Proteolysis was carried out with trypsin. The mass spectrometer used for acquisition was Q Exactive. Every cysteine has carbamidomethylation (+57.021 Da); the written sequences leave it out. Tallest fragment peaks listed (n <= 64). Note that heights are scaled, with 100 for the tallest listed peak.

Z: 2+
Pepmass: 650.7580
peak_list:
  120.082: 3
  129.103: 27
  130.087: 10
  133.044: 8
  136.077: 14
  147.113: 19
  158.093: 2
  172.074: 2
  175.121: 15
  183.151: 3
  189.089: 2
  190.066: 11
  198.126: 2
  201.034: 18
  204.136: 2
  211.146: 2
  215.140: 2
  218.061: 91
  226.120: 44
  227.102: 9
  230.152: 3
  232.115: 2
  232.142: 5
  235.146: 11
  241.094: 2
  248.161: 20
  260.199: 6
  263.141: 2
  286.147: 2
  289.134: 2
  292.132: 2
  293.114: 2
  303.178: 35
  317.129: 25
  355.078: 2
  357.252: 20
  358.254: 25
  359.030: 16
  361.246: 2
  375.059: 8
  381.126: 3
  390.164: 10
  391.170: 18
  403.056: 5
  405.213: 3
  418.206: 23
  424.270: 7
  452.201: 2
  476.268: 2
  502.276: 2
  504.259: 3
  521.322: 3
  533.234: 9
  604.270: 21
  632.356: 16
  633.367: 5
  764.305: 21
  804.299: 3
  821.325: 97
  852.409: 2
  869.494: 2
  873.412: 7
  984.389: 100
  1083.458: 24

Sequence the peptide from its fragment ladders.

Charge 2+ and m/z 650.7580 put the neutral mass of the precursor at 1299.501 Da.

y series, read from the C-terminus, beginning at water plus a proton (19.018):
y1 175.121: +156.103 = R
y2 232.142: +57.021 = G
y3 303.178: +71.036 = A
y4 418.206: +115.028 = D
y5 533.234: +115.028 = D
y6 604.270: +71.036 = A
y7 764.305: +160.035 = C(+57.02)
y8 821.325: +57.020 = G
y9 984.389: +163.064 = Y
y10 1083.458: +99.069 = V
From the last y ion to the intact peptide (MH+): 217.05 = perhaps C(+57.02) + G (order unknown)

b series, read from the N-terminus, starting from a proton (1.007):
b2 218.061: +217.054 = perhaps C(+57.02) + G (order unknown)
b3 317.129: +99.068 = V

So far the sequence reads [217.054]VYGCADDAGR, with masses in place of the unread parts.

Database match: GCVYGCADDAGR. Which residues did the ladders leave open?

217.054 Da is GC(cam), whose residues add up to 217.052.
The peptide's calculated mass is 1299.497 Da.

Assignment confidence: confident, 99%
Fragment matches: y1 = 175.121, y2 = 232.142, y3 = 303.178, y4 = 418.206, y5 = 533.234, y6 = 604.270, y7 = 764.305, y8 = 821.325, y9 = 984.389, y10 = 1083.458, b2 = 218.061, b3 = 317.129, y1-NH3 = 158.093, y8-NH3 = 804.299, a2 = 190.066, a3 = 289.134, internal VY-CO = 235.146, internal VY = 263.141, internal YGC = 381.126, Imm-C(cam) = 133.044, Imm-Y = 136.077